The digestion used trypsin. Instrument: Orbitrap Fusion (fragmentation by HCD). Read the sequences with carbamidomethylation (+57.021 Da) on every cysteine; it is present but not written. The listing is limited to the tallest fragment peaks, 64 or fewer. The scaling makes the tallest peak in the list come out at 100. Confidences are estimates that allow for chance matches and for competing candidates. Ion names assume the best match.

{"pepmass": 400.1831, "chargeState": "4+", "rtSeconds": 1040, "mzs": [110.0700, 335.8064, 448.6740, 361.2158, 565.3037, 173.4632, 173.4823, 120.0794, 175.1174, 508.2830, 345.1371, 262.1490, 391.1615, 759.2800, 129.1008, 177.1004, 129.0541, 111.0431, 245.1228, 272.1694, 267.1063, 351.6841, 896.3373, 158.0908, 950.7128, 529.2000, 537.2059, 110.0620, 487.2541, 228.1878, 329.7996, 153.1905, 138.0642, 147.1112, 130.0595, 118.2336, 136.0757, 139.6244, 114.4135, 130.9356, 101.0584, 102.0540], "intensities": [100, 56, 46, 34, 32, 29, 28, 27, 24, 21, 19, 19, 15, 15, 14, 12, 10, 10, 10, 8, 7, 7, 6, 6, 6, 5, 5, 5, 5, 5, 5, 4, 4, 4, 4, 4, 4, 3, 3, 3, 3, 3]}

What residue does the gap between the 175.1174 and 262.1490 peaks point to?
For a gap of 87.0316, the match is serine (S), with residue mass 87.0320.

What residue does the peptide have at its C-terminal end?
It is arginine (R).

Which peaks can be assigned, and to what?
175.12 y1 +R, 262.15 y2 +S, 361.22 y3 +V, 508.28 y4 +F, 565.30 y5 +G, 351.68 y6++ +H, 267.11 b2 +HE, 391.16 b6++, 896.34 b7 +D, 448.67 b7++, 345.14 b8+++ +H, 158.09 y1-NH3, 245.12 y2-NH3, 102.05 imm E, 110.07 imm H, 120.08 imm F

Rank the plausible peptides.
HEDRQDDHGFVSR (prob. 0.99)

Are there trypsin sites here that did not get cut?
1 missed: after R4.